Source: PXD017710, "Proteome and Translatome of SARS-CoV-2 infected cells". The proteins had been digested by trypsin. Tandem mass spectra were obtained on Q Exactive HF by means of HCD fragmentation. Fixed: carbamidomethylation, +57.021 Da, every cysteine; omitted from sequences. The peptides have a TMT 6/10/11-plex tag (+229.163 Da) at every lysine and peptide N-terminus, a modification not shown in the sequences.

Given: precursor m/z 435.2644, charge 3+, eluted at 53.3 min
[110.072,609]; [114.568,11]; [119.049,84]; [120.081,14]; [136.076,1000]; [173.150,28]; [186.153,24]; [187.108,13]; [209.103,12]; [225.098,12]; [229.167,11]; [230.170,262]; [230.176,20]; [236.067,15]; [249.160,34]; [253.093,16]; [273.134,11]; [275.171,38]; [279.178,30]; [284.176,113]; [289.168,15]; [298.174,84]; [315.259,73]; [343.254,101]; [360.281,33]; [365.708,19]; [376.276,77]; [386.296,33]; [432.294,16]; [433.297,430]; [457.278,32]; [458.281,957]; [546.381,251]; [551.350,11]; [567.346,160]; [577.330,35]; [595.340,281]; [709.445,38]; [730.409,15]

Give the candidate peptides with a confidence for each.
{"IDHYLGK": "99%"}

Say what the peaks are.
- y1 +K, 376.276
- y2 +G, 433.297
- y3 +L, 546.381
- y4 +Y, 709.445
- b1 +I, 343.254
- b2 +D, 458.281
- b3 +H, 595.340
- b3++, 298.174
- b3-H2O, 577.330
- b3-H2O++, 289.168
- a1, 315.259
- a3, 567.346
- internal-DH-CO, 225.098
- internal-DH, 253.093
- Imm-H, 110.072
- Imm-Y, 136.076
- intact tag, 230.170

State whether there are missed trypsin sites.
No site was missed.

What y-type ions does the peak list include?
y1, y2, y3 and y4.